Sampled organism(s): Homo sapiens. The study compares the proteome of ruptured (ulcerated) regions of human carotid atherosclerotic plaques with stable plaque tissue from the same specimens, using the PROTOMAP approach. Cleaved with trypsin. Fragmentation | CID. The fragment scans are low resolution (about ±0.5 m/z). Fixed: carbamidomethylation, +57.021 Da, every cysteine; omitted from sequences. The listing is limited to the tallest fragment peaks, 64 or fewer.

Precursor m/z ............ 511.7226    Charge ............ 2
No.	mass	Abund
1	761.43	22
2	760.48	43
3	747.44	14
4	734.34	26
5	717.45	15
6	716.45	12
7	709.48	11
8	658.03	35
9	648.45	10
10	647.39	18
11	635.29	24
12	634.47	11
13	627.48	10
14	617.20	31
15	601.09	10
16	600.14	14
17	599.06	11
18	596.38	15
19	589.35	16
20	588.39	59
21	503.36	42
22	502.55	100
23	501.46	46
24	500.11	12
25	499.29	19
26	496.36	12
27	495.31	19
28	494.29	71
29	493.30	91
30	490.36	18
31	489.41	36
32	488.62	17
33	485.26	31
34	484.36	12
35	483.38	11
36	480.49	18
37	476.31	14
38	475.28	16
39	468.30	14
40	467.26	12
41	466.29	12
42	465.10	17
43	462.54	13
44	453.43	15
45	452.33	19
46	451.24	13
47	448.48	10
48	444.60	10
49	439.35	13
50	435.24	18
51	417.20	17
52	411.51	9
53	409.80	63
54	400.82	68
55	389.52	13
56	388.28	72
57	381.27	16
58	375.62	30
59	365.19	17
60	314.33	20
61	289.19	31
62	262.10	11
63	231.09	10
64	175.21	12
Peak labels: 175.21 (y1 +R), 409.80 (y7²⁺), 262.10 (b3 or y2), 502.55 (parent-H2O²⁺)
Peptide call: M[Oxidation]GGLEPCSR
Chance of being right: 98%
Formula: C39H67N13O15S2 | Error: -1.4 ppm | Intensity explained: 12% | From protein: TYRO protein tyrosine kinase-binding protein (TYROBP, O43914)